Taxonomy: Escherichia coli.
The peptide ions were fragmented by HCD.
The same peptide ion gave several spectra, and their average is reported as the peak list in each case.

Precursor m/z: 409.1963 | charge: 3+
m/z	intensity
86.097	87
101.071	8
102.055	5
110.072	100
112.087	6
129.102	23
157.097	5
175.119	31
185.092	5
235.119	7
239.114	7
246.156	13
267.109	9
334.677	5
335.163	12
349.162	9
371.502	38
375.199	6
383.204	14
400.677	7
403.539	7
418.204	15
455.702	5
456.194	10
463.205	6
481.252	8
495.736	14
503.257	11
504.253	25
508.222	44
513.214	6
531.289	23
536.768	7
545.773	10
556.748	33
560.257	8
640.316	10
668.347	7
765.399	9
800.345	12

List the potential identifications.
#1 LPSQC[Carbamidomethyl]HQEAR [99%]

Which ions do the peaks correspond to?
86.097 [immonium L/I]; 101.071 [immonium Q]; 102.055 [immonium E]; 110.072 [immonium H]; 112.087 [immonium R-NH3]; 157.097 [internal PS-CO]; 175.119 [y1]; 185.092 [internal PS]; 246.156 [y2]; 371.502 [y9^3+]; 375.199 [y3]; 400.677 [y6^2+]; 455.702 [y7-H2O^2+]; 456.194 [y7-NH3^2+]; 503.257 [y4]; 508.222 [y8^2+]; 556.748 [y9^2+]; 640.316 [y5]; 800.345 [y6]